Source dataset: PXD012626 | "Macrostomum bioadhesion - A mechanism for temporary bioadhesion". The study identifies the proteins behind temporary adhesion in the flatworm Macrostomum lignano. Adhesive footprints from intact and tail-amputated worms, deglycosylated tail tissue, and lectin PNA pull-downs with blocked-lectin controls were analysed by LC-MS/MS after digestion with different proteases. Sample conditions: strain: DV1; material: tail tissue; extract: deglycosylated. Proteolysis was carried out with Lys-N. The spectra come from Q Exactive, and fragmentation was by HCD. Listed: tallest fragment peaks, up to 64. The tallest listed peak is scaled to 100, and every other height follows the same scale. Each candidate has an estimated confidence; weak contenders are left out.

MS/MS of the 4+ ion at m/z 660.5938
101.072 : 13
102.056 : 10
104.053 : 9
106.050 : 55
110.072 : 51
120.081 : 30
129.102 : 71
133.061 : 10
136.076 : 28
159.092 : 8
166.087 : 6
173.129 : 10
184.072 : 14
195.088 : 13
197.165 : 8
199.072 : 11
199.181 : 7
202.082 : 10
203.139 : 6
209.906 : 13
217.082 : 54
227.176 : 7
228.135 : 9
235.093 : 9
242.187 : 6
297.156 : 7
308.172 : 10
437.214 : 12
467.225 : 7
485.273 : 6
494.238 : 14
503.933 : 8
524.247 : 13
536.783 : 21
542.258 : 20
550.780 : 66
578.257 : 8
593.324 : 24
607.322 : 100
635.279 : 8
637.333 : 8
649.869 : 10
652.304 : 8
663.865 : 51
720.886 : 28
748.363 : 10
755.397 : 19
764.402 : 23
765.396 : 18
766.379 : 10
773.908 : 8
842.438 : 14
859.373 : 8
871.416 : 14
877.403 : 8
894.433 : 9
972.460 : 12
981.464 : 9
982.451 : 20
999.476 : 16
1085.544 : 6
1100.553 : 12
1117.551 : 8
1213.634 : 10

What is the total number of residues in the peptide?
Residue count: 24.

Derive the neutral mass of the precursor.
Multiplying (m/z − 1.00728) by 4 gives a neutral mass of 2638.346 Da.

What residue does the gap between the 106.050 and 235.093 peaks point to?
gap=129.043; residue=glutamate (E); residue mass=129.043

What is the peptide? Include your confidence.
{"KLAGDDRC(cam)AILINSLQDTLHGIES": 0.99}

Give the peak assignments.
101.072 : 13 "imm Q"
102.056 : 10 "imm E"
104.053 : 9 "?"
106.050 : 55 "y1"
110.072 : 51 "imm H"
120.081 : 30 "?"
129.102 : 71 "?"
133.061 : 10 "?"
136.076 : 28 "?"
159.092 : 8 "?"
166.087 : 6 "?"
173.129 : 10 "?"
184.072 : 14 "internal NS-H2O"
195.088 : 13 "internal HG"
197.165 : 8 "?"
199.072 : 11 "?"
199.181 : 7 "internal IL-CO"
202.082 : 10 "internal NS"
203.139 : 6 "?"
209.906 : 13 "?"
217.082 : 54 "y2-H2O"
227.176 : 7 "internal IL"
228.135 : 9 "internal IN"
235.093 : 9 "y2"
242.187 : 6 "b2"
297.156 : 7 "?"
308.172 : 10 "internal LHG"
437.214 : 12 "internal HGIE"
467.225 : 7 "internal DTLH"
485.273 : 6 "b5"
494.238 : 14 "b9^2+"
503.933 : 8 "?"
524.247 : 13 "y5-H2O"
536.783 : 21 "?"
542.258 : 20 "y5"
550.780 : 66 "b10^2+"
578.257 : 8 "?"
593.324 : 24 "?"
607.322 : 100 "b11^2+"
635.279 : 8 "?"
637.333 : 8 "y6-H2O"
649.869 : 10 "?"
652.304 : 8 "?"
663.865 : 51 "b12^2+"
720.886 : 28 "b13^2+"
748.363 : 10 "?"
755.397 : 19 "b14-H2O^2+"
764.402 : 23 "b14^2+"
765.396 : 18 "?"
766.379 : 10 "?"
773.908 : 8 "?"
842.438 : 14 "?"
859.373 : 8 "?"
871.416 : 14 "y8"
877.403 : 8 "?"
894.433 : 9 "?"
972.460 : 12 "?"
981.464 : 9 "y9-H2O"
982.451 : 20 "y9-NH3"
999.476 : 16 "y9"
1085.544 : 6 "?"
1100.553 : 12 "b10"
1117.551 : 8 "?"
1213.634 : 10 "b11"